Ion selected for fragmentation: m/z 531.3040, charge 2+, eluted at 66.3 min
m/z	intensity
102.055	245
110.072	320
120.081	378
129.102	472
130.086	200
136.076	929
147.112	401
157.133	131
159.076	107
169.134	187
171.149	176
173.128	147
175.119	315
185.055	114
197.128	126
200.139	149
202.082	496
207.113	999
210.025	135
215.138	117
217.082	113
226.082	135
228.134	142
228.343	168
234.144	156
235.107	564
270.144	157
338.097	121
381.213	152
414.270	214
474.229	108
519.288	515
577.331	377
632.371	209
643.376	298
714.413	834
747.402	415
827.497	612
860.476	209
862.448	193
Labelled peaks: 147.112 y1; 414.270 y4; 643.376 y6; 714.413 y7; 827.497 y8; 235.107 b2; 129.102 y1-H2O; 130.086 y1-NH3; 207.113 a2; 136.076 imm Y
Sequence: AYIATQGPLK
Probability: 99%
Competing matches: n/a
Modified residues: none
Elemental formula: C49H80N12O14
Calculated mass: 1060.5917 Da
Intensity explained: 47%
Backbone bonds with an ion: 5 of 9
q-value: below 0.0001
Source protein: Receptor-type tyrosine-protein phosphatase gamma (PTPRG, P23470)
Residues: 920-929
Taxon: Homo sapiens
Observed mass: 1060.593 Da

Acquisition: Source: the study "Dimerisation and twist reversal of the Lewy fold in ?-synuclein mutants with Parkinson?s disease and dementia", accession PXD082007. This sample is of Homo sapiens origin. Sample details: material: brain; extract: sarkosyl-insoluble fraction; clinical group: Parkinson's disease; method: label-free LC-MS/MS, Q Exactive Plus. Digestion: trypsin. Fragmentation was done with HCD.